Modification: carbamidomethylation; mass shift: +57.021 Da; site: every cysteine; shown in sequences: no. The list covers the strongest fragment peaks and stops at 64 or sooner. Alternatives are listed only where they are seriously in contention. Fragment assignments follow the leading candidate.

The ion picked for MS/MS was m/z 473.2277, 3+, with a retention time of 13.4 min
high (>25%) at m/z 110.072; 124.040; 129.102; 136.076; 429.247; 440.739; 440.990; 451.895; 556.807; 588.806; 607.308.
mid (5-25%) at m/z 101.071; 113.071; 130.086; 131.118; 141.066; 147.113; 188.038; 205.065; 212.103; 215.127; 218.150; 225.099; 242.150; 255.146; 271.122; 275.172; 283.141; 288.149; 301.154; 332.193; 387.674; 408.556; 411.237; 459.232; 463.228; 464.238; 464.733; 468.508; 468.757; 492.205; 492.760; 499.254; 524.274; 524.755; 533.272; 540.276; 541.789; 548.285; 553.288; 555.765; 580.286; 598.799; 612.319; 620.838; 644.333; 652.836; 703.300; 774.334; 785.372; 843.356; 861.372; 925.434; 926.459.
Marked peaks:
ion	m/z
y5	429.247
y12^2	607.308
y1-18	129.102
precursor-64^3	451.895
internal-PNA	283.141
y4	332.193
y1	147.113
y7	644.333
y6-17	540.276
b2	205.065
y1-17	130.086
b2-64	141.066
Q immonium	101.071
y5^2	215.127
y11^2	541.789
internal-PGG	212.103
y12-17^2	598.799
b7^2	387.674
b6	703.300
y2	218.150
b7	774.334
y3	275.172
b8	861.372
y10	926.459
b9-64	925.434
y11-17^2	533.272
b8-18	843.356
b4	492.205
Candidates, best first:
1. GM[Oxidation]MRPNASQPGGAK (confidence 99%)
Modified residues: oxidation on M2
Explained intensity: 47%
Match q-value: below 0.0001
Protein: IQ motif and SEC7 domain-containing protein 2 (IQSEC2, Q5JU85)
Taxon: Homo sapiens

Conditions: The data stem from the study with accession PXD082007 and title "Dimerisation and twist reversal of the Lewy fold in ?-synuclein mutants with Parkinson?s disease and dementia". The biological material was derived from Homo sapiens. Sample details: material: brain; extract: sarkosyl-insoluble fraction; clinical group: Parkinson's disease; method: label-free LC-MS/MS, Q Exactive Plus. Peptides were produced with trypsin as the protease. These are HCD spectra.